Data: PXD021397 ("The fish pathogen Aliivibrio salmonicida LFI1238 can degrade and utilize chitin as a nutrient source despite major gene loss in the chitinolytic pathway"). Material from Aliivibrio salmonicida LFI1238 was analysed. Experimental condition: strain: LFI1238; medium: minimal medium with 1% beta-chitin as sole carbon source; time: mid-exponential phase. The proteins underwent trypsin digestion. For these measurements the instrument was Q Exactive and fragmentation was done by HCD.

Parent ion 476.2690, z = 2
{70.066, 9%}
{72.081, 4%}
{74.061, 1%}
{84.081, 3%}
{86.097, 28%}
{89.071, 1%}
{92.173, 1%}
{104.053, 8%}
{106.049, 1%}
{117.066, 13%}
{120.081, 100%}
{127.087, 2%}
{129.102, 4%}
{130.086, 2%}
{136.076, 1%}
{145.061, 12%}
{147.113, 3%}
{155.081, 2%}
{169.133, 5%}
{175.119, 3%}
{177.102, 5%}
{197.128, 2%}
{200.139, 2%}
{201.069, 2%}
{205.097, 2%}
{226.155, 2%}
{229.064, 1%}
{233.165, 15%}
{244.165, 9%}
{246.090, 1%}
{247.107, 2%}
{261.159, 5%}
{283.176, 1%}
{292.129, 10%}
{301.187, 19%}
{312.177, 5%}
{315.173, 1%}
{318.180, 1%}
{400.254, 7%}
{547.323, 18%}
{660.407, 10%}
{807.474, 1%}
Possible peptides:
  SGFIFVGPK (99%)
Modified residues: none
Elemental formula: C47H70N10O11
Calculated mass: 950.5226 Da
Error: +0.9 ppm
Matched intensity: 88%
Bond coverage: 7 of 8
Precursor neutral mass: 950.523 Da
Fragment ions: 70.066 imm. P, 72.081 imm. V, 84.081 imm. K-NH3, 86.097 imm. L/I, 117.066 a2, 120.081 imm. F, 127.087 internal GP-CO, 129.102 y1-H2O, 130.086 y1-NH3, 145.061 b2, 147.113 y1, 155.081 internal GP, 177.102 internal GF-CO, 205.097 internal GF, 226.155 y2-H2O, 233.165 internal FI-CO, 244.165 y2, 261.159 internal FI, 283.176 y3-H2O, 292.129 b3, 301.187 y3, 318.180 internal GFI, 400.254 y4, 547.323 y5, 660.407 y6, 807.474 y7